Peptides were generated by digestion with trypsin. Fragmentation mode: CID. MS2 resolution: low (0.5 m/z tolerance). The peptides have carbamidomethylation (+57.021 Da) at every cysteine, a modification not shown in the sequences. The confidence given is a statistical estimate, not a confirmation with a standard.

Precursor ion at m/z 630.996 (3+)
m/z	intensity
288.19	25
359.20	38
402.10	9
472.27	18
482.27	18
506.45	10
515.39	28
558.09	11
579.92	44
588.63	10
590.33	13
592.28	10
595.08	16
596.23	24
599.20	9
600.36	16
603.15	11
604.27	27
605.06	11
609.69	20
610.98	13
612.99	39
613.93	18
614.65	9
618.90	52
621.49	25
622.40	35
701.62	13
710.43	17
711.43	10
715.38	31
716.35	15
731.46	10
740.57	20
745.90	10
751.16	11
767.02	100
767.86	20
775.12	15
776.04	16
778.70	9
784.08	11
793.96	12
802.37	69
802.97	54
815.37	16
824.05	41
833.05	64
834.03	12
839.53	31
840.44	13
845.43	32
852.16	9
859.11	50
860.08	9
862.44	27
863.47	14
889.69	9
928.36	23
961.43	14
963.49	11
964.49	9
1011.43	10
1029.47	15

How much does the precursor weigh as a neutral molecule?
Neutral mass: 1889.966 Da; formula: (m/z − 1.00728) × 3.

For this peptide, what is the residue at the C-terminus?
Arginine, R.

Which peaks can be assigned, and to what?
288.19 [y2], 359.20 [y3], 472.27 [y4], 482.27 [y8++], 515.39 [b10++], 579.92 [b11-H2O++], 600.36 [y5], 618.90 [y10++], 710.43 [b13++], 715.38 [y6], 716.35 [y6 iso1], 740.57 [y13++], 767.02 [b14++], 776.04 [y14++], 802.37 [b15++], 815.37 [b8], 833.05 [y15++], 845.43 [y7-NH3], 859.11 [b16++], 862.44 [y7], 863.47 [y7 iso1], 889.69 [y16++], 928.36 [b9], 963.49 [y8], 1011.43 [b10-H2O], 1029.47 [b10]

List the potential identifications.
IINAGGECLTFDQLALR
Certainty: 0.99

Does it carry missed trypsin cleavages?
Zero.